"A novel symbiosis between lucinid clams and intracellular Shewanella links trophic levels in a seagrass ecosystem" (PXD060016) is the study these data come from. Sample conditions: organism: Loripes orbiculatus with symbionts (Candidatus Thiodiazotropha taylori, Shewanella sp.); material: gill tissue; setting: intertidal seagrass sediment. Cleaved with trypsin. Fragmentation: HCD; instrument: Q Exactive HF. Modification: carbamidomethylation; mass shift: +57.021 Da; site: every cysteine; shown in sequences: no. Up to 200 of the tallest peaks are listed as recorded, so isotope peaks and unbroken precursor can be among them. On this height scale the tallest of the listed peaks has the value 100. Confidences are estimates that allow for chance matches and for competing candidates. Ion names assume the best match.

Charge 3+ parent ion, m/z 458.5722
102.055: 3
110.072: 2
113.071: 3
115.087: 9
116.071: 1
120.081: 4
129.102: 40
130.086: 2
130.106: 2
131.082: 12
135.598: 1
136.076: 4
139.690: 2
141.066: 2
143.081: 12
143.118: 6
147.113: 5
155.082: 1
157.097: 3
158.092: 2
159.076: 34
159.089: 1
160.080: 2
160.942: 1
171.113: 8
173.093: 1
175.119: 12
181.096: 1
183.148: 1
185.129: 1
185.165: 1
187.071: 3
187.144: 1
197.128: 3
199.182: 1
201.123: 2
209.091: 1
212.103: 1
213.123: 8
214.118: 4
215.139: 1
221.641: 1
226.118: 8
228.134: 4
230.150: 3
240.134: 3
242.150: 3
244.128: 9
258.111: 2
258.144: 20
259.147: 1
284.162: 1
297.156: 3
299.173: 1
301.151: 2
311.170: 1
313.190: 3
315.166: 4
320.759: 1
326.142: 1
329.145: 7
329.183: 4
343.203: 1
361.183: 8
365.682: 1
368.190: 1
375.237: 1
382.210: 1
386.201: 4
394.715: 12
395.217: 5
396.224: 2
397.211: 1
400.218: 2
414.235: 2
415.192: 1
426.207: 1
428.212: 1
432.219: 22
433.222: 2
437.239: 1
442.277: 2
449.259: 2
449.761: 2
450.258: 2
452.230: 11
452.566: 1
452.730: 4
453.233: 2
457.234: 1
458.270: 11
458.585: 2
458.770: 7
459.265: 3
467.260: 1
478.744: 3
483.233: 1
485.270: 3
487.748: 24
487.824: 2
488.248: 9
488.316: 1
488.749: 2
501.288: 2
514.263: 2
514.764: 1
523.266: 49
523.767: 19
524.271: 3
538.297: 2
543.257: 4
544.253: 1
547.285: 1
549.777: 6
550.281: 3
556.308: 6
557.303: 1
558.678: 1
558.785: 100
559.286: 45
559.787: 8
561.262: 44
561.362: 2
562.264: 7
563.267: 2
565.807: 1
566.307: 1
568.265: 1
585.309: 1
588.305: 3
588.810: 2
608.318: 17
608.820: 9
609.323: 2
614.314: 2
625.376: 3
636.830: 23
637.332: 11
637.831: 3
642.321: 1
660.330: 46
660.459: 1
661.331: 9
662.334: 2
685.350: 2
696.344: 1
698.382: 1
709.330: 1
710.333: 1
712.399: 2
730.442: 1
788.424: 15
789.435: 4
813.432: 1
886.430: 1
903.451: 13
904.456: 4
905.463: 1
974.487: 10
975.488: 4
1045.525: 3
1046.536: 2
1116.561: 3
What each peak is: 175.119 y1 +R, 361.183 y3 +GE, 181.096 y3 2+, 432.219 y4 +A, 561.262 y5 +E, 660.330 y6 +V, 788.424 y7 +K, 394.715 y7 2+, 903.451 y8 +D, 452.230 y8 2+, 974.487 y9 +A, 487.748 y9 2+, 1045.525 y10 +A, 523.266 y10 2+, 1116.561 y11 +A, 558.785 y11 2+, 608.318 y12 2+ +V, 636.830 y13 2+ +G, 159.076 b2 +TG, 258.144 b3 +V, 329.183 b4 +A, 400.218 b5 +A, 158.092 y1-NH3, 415.192 y4-NH3, 543.257 y5-H2O, 642.321 y6-H2O, 386.201 y7-NH3 2+, 886.430 y8-NH3, 478.744 y9-H2O 2+, 514.263 y10-H2O 2+, 549.777 y11-H2O 2+, 141.066 b2-H2O, 240.134 b3-H2O, 311.170 b4-H2O, 382.210 b5-H2O, 131.082 a2, 230.150 a3, 115.087 AA-CO internal, 129.102 GV-CO internal, 143.081 AA internal, 143.118 VA-CO internal, 157.097 GV internal, 171.113 VA internal, 187.071 AD internal, 214.118 AAA internal, 228.134 GVA internal, 242.150 VAA internal, 244.128 DK internal, 299.173 GVAA internal, 315.166 ADK internal, 329.145 AAAD internal, 414.235 ADKV internal, 102.055 imm(E), 130.106 GV-CO internal M+1, 160.080 b2 M+1, 259.147 b3 M+1, 395.217 y7 2+ M+1, 433.222 y4 M+1, 452.730 y8 2+ M+1, 453.233 y8 2+ M+2, 488.248 y9 2+ M+1, 488.749 y9 2+ M+2, 514.764 y10-H2O 2+ M+1, 523.767 y10 2+ M+1, 524.271 y10 2+ M+2, 550.281 y11-H2O 2+ M+1, 559.286 y11 2+ M+1, 559.787 y11 2+ M+2, 562.264 y5 M+1, 563.267 y5 M+2, 608.820 y12 2+ M+1, 609.323 y12 2+ M+2, 637.332 y13 2+ M+1, 637.831 y13 2+ M+2, 661.331 y6 M+1, 662.334 y6 M+2, 904.456 y8 M+1, 905.463 y8 M+2, 975.488 y9 M+1, 1046.536 y10 M+1
Ranked matches:
1. TGVAAADKVEAGER: firm, 99%
Mods: none | Formula: C56H96N18O22 | Calculated monoisotopic mass: 1372.6947 Da | Precursor mass error: +0.1 ppm | Bond coverage: 12 of 13 | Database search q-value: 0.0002 | Protein match: Cytochrome c4 (JAZ07_24555, A0A9E4N8H9) | Protein positions: 105-118 | Precursor neutral mass: 1372.695 Da | Order taken from the database: G12-E13